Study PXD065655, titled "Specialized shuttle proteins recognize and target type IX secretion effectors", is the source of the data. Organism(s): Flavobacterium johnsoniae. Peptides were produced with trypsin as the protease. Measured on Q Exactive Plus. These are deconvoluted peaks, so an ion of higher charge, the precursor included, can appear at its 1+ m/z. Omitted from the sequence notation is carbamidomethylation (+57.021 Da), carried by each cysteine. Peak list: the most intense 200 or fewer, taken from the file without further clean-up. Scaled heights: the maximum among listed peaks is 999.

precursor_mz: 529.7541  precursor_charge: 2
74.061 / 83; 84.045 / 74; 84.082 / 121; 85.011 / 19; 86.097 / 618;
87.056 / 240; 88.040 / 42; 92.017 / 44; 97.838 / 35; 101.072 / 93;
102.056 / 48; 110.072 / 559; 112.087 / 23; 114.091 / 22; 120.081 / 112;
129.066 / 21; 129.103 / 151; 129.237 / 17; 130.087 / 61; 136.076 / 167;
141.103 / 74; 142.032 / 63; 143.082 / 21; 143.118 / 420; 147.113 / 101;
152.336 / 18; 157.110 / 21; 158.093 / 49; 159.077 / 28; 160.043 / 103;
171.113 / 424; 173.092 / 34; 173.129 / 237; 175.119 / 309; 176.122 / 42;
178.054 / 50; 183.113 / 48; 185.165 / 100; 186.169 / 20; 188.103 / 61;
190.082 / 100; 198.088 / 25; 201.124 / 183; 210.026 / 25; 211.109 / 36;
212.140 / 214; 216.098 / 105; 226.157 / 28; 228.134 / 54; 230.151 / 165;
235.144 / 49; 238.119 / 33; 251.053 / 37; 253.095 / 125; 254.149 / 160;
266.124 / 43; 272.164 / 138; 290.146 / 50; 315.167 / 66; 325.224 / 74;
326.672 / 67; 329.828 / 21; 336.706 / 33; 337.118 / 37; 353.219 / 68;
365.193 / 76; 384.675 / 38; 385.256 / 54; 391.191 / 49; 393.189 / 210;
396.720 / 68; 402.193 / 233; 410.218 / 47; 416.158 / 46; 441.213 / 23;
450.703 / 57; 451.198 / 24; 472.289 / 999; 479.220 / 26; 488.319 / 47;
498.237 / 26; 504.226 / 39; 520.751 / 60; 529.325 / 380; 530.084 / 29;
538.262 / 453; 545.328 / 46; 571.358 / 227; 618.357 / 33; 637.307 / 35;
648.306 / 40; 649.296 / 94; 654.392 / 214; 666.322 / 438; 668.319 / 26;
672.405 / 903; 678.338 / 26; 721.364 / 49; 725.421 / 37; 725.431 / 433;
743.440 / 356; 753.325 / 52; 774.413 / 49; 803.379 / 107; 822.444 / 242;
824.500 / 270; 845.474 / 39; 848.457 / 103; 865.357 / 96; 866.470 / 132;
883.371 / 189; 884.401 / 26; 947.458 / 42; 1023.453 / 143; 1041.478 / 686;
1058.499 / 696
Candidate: (fo)-LNHQFTDR
Confidence: 85%
Other contenders: none in contention
Mods: formylation on the N-terminus
Chemical formula: C45H67N15O15
Cleavages seen: 6 of 7
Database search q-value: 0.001
Order not shown by the fragments: L1-N2
Ion assignments: 74.061 (immonium T) | 84.045 (immonium Q-NH3) | 86.097 (immonium L/I) | 87.056 (immonium N) | 88.040 (immonium D) | 101.072 (immonium Q) | 110.072 (immonium H) | 112.087 (immonium R-NH3) | 114.091 (a1) | 120.081 (immonium F) | 157.110 (y1-H2O) | 158.093 (y1-NH3) | 175.119 (y1) | 176.122 (y1 13C) | 228.134 (a2) | 238.119 (b2-H2O) | 290.146 (y2) | 365.193 (a3) | 391.191 (y3) | 393.189 (b3) | 402.193 (y6++) | 450.703 (y7-NH3++) | 504.226 (b4-NH3) | 520.751 (prec-H2O++) | 538.262 (y4) | 648.306 (y5-H2O) | 649.296 (y5-NH3) | 666.322 (y5) | 668.319 (b5) | 803.379 (y6) | 884.401 (b7) | 1058.499 (prec)